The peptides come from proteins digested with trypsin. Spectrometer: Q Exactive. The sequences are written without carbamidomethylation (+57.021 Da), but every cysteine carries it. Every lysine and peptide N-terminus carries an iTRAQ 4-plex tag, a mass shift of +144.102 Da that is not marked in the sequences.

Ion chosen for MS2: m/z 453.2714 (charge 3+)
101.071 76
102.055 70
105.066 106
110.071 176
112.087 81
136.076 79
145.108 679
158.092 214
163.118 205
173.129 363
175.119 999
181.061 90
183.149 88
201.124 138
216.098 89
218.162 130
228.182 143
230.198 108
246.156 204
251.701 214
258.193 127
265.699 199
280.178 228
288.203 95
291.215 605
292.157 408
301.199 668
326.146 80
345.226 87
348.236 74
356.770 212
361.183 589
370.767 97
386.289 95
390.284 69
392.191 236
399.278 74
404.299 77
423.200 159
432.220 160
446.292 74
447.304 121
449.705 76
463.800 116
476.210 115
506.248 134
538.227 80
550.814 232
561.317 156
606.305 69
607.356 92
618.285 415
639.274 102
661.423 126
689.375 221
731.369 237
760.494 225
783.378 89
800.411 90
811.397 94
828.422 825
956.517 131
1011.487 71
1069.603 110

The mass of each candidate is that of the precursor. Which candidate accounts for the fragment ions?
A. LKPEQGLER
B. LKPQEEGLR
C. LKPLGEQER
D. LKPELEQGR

Answer: C
The counts of b and y ions that match are 6 for A, 8 for B, 11 for C and 6 for D.

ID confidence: 0.99
Peak assignments:
101.071: imm(Q)
102.055: imm(E)
112.087: imm(R-NH3)
145.108: cleaved tag
158.092: y1-NH3
175.119: y1
230.198: a1
258.193: b1
265.699: b2++
370.767: b4++
399.278: b5++
432.220: y3
463.800: b6++
550.814: y8++
618.285: y5
731.369: y6
811.397: y7-NH3
828.422: y7